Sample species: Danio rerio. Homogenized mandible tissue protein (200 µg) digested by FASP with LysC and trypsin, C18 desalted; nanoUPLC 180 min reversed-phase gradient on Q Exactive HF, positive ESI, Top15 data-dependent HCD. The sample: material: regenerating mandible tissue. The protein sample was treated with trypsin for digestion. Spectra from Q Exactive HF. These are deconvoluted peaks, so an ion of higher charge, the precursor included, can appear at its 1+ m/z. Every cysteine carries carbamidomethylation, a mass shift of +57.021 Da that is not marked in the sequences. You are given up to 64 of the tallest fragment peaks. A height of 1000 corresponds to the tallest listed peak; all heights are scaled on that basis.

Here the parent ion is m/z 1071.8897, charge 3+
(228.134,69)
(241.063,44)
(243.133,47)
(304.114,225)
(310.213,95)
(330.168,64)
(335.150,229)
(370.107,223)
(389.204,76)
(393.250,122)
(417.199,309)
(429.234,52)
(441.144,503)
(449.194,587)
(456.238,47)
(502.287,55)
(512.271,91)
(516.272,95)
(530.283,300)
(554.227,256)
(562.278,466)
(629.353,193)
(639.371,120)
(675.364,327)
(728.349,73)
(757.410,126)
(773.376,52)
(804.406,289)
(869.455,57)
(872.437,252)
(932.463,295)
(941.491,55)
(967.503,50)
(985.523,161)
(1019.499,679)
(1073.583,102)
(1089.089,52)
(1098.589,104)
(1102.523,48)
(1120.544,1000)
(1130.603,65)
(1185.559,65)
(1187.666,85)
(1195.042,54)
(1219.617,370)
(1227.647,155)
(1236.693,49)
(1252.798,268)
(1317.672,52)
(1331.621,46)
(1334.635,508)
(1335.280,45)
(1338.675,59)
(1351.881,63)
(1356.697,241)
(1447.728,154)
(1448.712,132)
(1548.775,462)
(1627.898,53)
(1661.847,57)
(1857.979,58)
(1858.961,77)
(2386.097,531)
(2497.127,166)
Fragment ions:
m/z 335.150: y2 +CR
m/z 449.194: y3 +N
m/z 562.278: y4 +L
m/z 675.364: y5 +L
m/z 804.406: y6 +E
m/z 932.463: y7 +Q
m/z 1019.499: y8 +S
m/z 1120.544: y9 +T
m/z 1219.617: y10 +V
m/z 1334.635: y11 +D
m/z 1447.728: y12 +I
m/z 1548.775: y13 +T
m/z 1661.847: y14 +I
m/z 1857.979: y16 +PV
m/z 304.114: b3 +TSD
m/z 417.199: b4 +I
m/z 530.283: b5 +I
m/z 629.353: b6 +V
m/z 757.410: b7 +Q
m/z 872.437: b8 +D
m/z 985.523: b9 +I
m/z 1227.647: b11 +LE
m/z 1356.697: b12 +E
m/z 1102.523: y9-H2O
m/z 512.271: b5-H2O
m/z 967.503: b9-H2O
m/z 1338.675: b12-H2O
m/z 389.204: a4
m/z 502.287: a5
m/z 228.134: internal VQ
m/z 243.133: internal LE
m/z 310.213: internal PVI
m/z 330.168: internal TID
m/z 429.234: internal SDII
m/z 639.371: internal PVITID
Sequences that fit:
- TSDIIVQDILEEPVITIDVTSQELLNCR (99%)
Mods: only the fixed ones
Formula: C138H233N35O50S
Error: -0.4 ppm
Share of listed intensity explained: 70%
Order not fixed by the main ion series: T1-D3, L10-E11, P13-V14, C27-R28